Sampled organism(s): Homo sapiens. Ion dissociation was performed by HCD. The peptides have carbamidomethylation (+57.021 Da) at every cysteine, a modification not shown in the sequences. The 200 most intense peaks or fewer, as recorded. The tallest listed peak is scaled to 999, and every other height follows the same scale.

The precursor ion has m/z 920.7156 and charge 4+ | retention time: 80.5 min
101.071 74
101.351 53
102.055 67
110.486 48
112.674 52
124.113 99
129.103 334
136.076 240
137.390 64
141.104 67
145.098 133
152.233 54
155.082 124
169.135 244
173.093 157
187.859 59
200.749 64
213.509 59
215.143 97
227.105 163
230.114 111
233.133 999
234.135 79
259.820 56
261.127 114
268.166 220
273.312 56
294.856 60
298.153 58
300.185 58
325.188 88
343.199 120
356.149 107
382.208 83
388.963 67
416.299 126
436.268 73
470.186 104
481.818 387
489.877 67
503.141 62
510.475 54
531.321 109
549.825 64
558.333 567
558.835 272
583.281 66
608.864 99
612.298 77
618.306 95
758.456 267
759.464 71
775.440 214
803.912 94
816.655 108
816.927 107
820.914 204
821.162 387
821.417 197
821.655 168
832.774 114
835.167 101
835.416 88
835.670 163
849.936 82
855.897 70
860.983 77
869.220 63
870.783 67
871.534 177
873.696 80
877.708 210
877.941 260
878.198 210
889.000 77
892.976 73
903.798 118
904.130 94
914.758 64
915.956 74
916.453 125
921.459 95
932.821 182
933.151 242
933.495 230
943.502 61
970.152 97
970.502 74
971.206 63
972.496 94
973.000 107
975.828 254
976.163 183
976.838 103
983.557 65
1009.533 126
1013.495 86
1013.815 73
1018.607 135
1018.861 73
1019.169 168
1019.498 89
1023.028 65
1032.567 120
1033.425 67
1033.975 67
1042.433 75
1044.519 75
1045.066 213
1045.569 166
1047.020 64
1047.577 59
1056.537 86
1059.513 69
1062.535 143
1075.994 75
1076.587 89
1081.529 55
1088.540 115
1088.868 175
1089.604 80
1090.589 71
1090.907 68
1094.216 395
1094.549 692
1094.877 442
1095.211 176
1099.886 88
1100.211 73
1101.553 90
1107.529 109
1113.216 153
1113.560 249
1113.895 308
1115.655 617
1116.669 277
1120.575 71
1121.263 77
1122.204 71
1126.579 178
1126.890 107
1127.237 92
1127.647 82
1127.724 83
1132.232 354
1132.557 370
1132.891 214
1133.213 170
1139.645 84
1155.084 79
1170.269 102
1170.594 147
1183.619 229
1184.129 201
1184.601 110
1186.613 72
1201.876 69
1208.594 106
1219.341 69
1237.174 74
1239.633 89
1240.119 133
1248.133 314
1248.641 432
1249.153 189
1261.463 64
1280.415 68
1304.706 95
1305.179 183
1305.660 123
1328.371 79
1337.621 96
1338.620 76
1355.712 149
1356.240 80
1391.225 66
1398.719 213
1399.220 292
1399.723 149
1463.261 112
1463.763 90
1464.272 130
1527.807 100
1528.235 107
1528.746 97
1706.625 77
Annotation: imm(E) 102.055, imm(Y) 136.076, a2 145.098, b2-H2O 155.082, b2 173.093, PE internal 227.105, b3-H2O 268.166, b4-H2O 325.188, b4 343.199, PEE internal 356.149, b5-H2O 382.208, y3 416.299, y7++ 436.268, y4 531.321, y9-NH3++ 549.825, y9++ 558.333, y9++ M+1 558.835, y10++ 608.864, y6 758.456, y6 M+1 759.464, y7 871.534, y23+++ 903.798, y23+++ M+1 904.130, prec-NH3++++ 916.453, y24+++ 932.821, y24+++ M+1 933.151, y25+++ 975.828, y25+++ M+1 976.163, y17++ 1009.533, y8 1018.607, y26+++ 1018.861, y18++ 1045.066, y18++ M+1 1045.569, y28+++ 1094.216, y28+++ M+1 1094.549, y28+++ M+2 1094.877, y28+++ M+3 1095.211, y29+++ 1113.216, y29+++ M+1 1113.560, y29+++ M+2 1113.895, y9 1115.655, y19++ 1126.579, y30+++ 1132.232, y30+++ M+1 1132.557, y30+++ M+2 1132.891, y20++ 1183.619, y20++ M+1 1184.129, y21-NH3++ 1239.633, y21++ 1248.133, y21++ M+1 1248.641, y21++ M+2 1249.153, y22++ 1304.706, y24++ 1398.719, y24++ M+1 1399.220, y24++ M+2 1399.723, y25++ 1463.261, y25++ M+1 1463.763, y25++ M+2 1464.272
Best match: ATLGGPEEESTIENYASRPEAFNTPFLNIDKLR, 99%
Error: +4.5 ppm
Matched intensity: 46%
Taxon: Homo sapiens
Observed mass: 3678.833 Da